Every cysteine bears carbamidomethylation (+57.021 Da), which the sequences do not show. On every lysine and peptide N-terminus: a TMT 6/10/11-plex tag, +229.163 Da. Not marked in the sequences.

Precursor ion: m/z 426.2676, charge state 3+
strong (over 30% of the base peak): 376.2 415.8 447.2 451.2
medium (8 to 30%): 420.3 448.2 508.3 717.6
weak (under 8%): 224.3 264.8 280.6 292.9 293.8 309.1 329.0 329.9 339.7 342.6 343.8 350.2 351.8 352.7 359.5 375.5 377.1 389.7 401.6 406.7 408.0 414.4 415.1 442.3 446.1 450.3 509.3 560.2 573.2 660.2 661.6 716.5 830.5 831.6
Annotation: 280.6 (y3++), 309.1 (y4++), 350.2 (b5-H2O++), 376.2 (y1), 377.1 (y1 isotope), 406.7 (b6-H2O++), 415.8 (b6++), 420.3 (parent-H2O+++), 447.2 (y2), 448.2 (y2 isotope), 451.2 (b7++), 573.2 (b3), 660.2 (b4), 830.5 (b6), 831.6 (b6 isotope)
Putative IDs:
1. ETLSGLAK (confidence 85%)
2. M[Oxidation]ALRPSK (confidence 10%)
Mods: only the fixed ones
Chemical formula: C51[13C]8H103N11[15N]2O17
Precursor mass error: +0.4 ppm
Explained intensity: 77%
Neutral mass: 1275.781 Da
Order not fixed by the main ion series: E1-L3

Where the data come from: Organisms in this study: Homo sapiens and Mus musculus. Urea lysis, reduction/alkylation, methanol-chloroform precipitation, LysC/trypsin digestion, TMT10-plex labelling, basic-pH reversed-phase fractionation (12 fractions), nanoLC C18 with SPS-MS3 on an Orbitrap Fusion. Sample details: material: hippocampus; tmt channels: Ubqln2 knockout and wild type littermates mixed; method: TMT10-plex SPS-MS3, Orbitrap Fusion; fraction: 9. The sample was digested using trypsin. Fragmentation by CID. Fragments were measured at unit resolution, so match them within 0.5 m/z.